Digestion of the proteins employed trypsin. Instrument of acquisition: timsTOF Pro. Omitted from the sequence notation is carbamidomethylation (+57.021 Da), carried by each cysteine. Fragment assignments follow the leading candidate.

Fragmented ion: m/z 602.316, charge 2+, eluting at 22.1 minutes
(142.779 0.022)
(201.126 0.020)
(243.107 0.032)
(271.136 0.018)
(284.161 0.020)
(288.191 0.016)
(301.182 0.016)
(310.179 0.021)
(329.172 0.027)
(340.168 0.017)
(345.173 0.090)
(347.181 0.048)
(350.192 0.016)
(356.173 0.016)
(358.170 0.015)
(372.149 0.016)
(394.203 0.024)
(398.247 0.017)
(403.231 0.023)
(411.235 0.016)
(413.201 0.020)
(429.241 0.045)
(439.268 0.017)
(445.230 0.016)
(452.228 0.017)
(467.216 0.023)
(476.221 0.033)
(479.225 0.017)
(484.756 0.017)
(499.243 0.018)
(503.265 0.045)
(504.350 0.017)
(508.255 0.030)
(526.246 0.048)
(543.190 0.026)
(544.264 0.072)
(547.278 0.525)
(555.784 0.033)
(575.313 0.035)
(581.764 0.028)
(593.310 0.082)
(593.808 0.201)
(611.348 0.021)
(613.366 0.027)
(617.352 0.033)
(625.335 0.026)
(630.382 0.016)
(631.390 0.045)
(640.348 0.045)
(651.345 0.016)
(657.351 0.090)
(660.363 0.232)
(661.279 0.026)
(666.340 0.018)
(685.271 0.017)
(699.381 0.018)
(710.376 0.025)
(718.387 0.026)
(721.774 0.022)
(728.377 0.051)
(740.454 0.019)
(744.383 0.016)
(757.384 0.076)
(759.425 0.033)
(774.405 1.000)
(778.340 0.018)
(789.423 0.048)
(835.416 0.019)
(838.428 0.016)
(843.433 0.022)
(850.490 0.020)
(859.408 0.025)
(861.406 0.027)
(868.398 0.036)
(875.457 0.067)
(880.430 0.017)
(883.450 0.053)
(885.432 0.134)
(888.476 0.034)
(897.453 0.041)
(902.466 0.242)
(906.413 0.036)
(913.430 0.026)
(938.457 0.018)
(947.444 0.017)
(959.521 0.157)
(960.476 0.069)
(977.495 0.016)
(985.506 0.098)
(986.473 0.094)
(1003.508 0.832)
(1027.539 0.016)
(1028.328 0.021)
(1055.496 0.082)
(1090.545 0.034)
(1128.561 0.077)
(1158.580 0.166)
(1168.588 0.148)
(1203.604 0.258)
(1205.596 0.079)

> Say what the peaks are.
547.278 is y5, 660.363 is y6, 774.405 is y7, 902.466 is y8, 1003.508 is y9, 544.264 is b5, 657.351 is b6, 744.383 is b7, 859.408 is b8, 757.384 is y7-NH3, 885.432 is y8-NH3, 985.506 is y9-H2O, 986.473 is y9-NH3, 284.161 is b3-H2O, 413.201 is b4-NH3, 593.310 is p-H2O++, 593.808 is p-NH3++, 243.107 is internal-QN

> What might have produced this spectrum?
SITQNLSDGLR
Estimated probability: 0.99
Alternative assignments: none close

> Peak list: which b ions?
b5, b6, b7 and b8.

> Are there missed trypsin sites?
None were missed.

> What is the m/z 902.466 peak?
For m/z 902.466, the assignment is y8: the last 8 residues (QNLSDGLR), charge 1+.